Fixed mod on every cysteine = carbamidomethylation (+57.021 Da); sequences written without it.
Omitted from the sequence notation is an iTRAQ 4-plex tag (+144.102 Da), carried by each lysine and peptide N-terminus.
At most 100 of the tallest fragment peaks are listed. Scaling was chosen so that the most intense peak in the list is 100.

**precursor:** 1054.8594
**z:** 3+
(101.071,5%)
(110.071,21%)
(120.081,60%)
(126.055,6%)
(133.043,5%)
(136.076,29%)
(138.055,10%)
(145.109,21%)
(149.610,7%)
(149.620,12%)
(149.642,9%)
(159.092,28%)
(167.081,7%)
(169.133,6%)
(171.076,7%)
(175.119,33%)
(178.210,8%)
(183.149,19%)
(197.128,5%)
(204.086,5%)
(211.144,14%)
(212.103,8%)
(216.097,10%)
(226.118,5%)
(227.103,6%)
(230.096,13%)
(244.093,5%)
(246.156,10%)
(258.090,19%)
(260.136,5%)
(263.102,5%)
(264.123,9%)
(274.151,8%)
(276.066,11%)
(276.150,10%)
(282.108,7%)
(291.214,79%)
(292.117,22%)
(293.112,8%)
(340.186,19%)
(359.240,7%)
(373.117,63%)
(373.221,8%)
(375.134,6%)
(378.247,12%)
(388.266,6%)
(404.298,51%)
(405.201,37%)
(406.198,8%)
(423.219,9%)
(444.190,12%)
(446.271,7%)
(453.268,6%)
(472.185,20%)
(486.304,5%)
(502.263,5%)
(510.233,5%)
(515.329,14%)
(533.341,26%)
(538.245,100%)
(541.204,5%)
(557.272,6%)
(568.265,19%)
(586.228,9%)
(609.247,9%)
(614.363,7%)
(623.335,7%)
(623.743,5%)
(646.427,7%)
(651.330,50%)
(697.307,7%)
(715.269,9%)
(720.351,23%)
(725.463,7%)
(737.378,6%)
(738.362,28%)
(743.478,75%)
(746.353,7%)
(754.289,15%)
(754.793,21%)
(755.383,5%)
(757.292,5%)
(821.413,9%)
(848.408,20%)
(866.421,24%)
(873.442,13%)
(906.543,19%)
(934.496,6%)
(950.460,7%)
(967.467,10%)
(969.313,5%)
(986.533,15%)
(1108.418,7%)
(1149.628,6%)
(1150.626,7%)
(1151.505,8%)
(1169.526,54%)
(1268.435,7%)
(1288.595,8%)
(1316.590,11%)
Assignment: MFDLSQTSDFILPCDVNEYPIEIK [0.99]
Modifications: only the fixed ones
Mass error: +0.6 ppm
Intensity explained: 65%
Backbone bonds with an ion: 16 of 23
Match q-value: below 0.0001
Protein match: WD repeat-containing protein 64 (Wdr64, Q9D565)
Residues the ladder does not order: S8-D9, I11-V16, N17-E18
Peaks accounted for:
291.214: y1
404.298: y2
533.341: y3
646.427: y4
743.478: y5
906.543: y6
1149.628: y8
276.150: b1
423.219: b2
538.245: b3
651.330: b4
738.362: b5
866.421: b6
967.467: b7
1169.526: b9
1316.590: b10
515.329: y3-H2O
725.463: y5-H2O
720.351: b5-H2O
848.408: b6-H2O
623.335: a4
1288.595: a10
183.149: int(LP-CO)
211.144: int(LP)
216.097: int(SQ)
230.096: int(PC-CO)
244.093: int(NE)
258.090: int(PC)
263.102: int(FD)
276.066: int(CD)
293.112: int(EY)
340.186: int(PIE)
373.117: int(PCD)
375.134: int(CDV)
453.268: int(PIEI)
472.185: int(PCDV)
586.228: int(PCDVN)
715.269: int(PCDVNE)
101.071: imm Q
120.081: imm F
133.043: imm C(cam)
136.076: imm Y
145.109: tag ion
1150.626: y8+i

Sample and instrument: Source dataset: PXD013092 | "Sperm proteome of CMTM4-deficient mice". The sample was prepared from Mus musculus. Sample conditions: material: sperm; itraq mix: Cmtm4 knockout and wild type. The peptides result from digestion with trypsin. Acquired on Q Exactive.